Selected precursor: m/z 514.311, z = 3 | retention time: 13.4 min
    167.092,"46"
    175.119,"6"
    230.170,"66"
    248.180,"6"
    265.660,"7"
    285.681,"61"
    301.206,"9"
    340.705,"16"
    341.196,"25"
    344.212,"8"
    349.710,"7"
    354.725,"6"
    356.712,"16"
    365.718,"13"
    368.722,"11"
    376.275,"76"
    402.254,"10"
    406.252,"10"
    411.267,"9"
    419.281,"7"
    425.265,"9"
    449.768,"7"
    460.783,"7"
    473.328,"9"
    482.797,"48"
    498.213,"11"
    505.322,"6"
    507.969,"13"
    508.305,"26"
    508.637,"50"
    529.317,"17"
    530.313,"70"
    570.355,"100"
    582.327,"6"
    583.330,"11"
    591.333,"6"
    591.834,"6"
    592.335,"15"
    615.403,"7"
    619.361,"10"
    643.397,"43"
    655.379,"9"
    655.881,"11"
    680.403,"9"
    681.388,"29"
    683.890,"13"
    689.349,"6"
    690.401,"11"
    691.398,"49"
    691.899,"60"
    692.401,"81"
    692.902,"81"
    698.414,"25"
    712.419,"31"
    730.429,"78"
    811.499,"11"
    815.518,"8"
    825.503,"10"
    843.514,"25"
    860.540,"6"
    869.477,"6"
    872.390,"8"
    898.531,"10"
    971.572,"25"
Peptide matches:
* [+229.1629]-ATQLSLQH[+57.0215]K[+229.1629] (probable)
Mods: a TMT 6/10/11-plex tag on the N-terminus, carbamidomethylation on H8 and a TMT 6/10/11-plex tag on K9
Molecular formula: C62[13C]8H119N17[15N]2O19
Theoretical neutral mass: 1539.9139 Da
Intensity explained: 56%
Source protein: Cytochrome b-c1 complex subunit 7 (CTHT_0063540, G0SEF3)
Protein positions: 75-83
Organism: Chaetomium thermophilum
Matched peaks: 230.17 intact tag | 285.68 y2^2 | 301.21 b1 | 341.20 y3-NH3^2 | 349.71 y3^2 | 376.28 y1 | 402.25 b2 | 406.25 y4^2 | 449.77 y5^2 | 508.31 parent-H2O^3 | 508.64 parent-NH3^3 | 530.31 b3 | 570.36 y2 | 583.33 b8^2 | 615.40 a4 | 643.40 b4 | 680.40 y3-H2O | 681.39 y3-NH3 | 698.41 y3 | 712.42 b5-H2O | 730.43 b5 | 811.50 y4 | 815.52 a6 | 825.50 b6-H2O | 843.51 b6 | 898.53 y5 | 971.57 b7

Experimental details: The sample analysed here came from Thermochaetoides thermophila. Sample details: strain: CGMCC 3.17990; material: mycelium; medium: CCM medium; time: 3 days growth; temperature: 30, 50 and 55 °C mixed in one TMT set; fraction: 18. The peptides result from digestion with trypsin. MS/MS on Q Exactive Plus, fragmentation by HCD.